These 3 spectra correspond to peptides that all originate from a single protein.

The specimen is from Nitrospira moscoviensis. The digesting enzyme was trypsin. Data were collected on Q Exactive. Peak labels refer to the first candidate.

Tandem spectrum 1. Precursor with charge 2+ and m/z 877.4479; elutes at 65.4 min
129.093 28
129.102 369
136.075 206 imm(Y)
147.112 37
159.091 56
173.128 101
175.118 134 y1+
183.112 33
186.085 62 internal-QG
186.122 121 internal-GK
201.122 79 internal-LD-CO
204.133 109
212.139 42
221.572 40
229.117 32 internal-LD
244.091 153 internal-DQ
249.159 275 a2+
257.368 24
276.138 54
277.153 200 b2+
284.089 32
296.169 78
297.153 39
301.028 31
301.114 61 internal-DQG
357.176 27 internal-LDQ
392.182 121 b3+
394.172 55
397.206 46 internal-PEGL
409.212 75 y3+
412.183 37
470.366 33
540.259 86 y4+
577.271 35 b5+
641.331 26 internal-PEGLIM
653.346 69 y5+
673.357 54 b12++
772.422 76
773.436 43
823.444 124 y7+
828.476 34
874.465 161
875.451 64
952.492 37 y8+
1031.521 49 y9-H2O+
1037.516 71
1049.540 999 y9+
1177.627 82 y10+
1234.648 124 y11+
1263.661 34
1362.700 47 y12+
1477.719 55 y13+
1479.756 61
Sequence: YLDQGKPEGLIMFSR
Estimated probability: 99%

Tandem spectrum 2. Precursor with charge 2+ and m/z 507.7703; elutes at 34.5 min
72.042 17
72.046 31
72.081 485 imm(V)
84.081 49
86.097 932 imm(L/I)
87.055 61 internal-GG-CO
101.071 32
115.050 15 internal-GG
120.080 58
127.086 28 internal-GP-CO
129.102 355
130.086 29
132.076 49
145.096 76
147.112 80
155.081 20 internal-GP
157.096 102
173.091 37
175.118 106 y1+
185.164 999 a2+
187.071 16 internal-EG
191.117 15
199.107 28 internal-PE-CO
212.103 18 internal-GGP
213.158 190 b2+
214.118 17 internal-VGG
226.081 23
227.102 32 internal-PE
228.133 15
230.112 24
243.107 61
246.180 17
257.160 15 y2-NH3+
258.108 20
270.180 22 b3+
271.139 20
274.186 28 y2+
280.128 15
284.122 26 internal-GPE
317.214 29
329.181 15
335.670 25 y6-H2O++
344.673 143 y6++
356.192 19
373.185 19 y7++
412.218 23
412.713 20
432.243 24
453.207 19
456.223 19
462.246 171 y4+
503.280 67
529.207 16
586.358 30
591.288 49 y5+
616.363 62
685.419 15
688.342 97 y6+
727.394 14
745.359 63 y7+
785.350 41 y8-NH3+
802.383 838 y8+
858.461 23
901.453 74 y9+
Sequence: LVGGPEGMVR
Estimated probability: 99%
Likely co-fragmented peptide: GVNQLADAVK, 2+, precursor 507.78. Ions: 147.11 (y1+) | 157.10 (b2+) | 246.18 (y2+) | 271.14 (b3+) | 317.21 (y3+) | 432.24 (y4+) | 503.28 (y5+) | 616.36 (y6+) | 858.46 (y8+)

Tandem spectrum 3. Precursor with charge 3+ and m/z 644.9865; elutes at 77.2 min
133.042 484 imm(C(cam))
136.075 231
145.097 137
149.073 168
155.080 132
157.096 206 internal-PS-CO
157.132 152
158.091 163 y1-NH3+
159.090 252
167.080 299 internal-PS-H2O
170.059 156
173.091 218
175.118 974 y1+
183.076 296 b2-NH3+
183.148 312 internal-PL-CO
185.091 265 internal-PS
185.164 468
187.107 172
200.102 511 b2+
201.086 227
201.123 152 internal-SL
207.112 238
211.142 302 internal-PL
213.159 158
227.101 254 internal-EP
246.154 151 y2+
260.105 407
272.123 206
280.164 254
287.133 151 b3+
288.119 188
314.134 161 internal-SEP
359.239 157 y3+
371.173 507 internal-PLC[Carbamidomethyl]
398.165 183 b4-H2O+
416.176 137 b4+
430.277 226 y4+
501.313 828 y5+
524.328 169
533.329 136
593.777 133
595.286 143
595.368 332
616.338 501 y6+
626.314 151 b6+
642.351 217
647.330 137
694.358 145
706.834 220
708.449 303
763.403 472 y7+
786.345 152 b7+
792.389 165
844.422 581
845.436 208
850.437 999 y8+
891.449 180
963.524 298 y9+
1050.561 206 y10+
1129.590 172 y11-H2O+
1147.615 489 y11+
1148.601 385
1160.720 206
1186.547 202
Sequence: AQSEPLC[Carbamidomethyl]PSLSFDAALAR
Estimated probability: 99%

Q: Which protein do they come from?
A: Glutathionylspermidine synthase pre-ATP-grasp-like domain-containing protein (NITMOv2_4077, A0A0K2GHR0).

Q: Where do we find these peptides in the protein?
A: AQSEPLCPSLSFDAALAR (2-19), YLDQGKPEGLIMFSR (101-115), LVGGPEGMVR (173-182).

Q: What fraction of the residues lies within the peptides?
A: They cover 9% of the protein, 43 of its 491 residues.